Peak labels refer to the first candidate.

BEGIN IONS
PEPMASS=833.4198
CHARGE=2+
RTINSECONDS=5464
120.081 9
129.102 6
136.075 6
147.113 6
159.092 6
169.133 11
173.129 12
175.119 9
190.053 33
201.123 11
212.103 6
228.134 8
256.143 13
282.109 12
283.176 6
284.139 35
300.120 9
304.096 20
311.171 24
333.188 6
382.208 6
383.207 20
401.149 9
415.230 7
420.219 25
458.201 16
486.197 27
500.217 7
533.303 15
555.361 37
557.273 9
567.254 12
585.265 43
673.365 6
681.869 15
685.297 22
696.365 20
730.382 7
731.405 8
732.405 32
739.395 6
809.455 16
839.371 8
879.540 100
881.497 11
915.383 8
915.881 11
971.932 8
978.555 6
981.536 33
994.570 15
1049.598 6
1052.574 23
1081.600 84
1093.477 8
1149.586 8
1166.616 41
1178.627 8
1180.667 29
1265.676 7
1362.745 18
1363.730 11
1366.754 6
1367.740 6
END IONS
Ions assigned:
y1	175.119
y3	333.188
y4	420.219
y5	533.303
y6	696.365
y7	809.455
y9	981.536
y10	1052.574
y11	1166.616
y12	1265.676
y13	1362.745
y13^2+	681.869
b1	190.053
b2	304.096
b3	401.149
b4	500.217
b6	685.297
y11-NH3	1149.586
y13-NH3^2+	673.365
y14-NH3^2+	730.382
b8-H2O	839.371
int(NPV)	311.171
int(PVNA)	382.208
imm. Y	136.075
Candidates:
1. [+42.0106]-M[+15.9949]NPVNATALYISASR (confidence 0.99)
Modifications: acetylation on the N-terminus and oxidation on M1
Molecular formula: C71H116N20O24S
Intensity explained: 36%
Bonds covered: 12 of 14
Source protein: E3 ubiquitin-protein ligase MSL2 (MSL2, Q9HCI7)
Residues: 1-15
Taxon: Homo sapiens
Precursor neutral mass: 1664.825 Da

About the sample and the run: Sample source (organism): Homo sapiens. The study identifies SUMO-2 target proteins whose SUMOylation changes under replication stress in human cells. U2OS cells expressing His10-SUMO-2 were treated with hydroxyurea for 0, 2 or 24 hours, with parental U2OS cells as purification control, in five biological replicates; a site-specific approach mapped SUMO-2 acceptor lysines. Sample details: strain: U2OS; treatment: hydroxyurea; time: 2 h; extract: His10-SUMO-2 conjugate purification (denaturing). Protein digestion was performed with trypsin. The fragmentation method was HCD.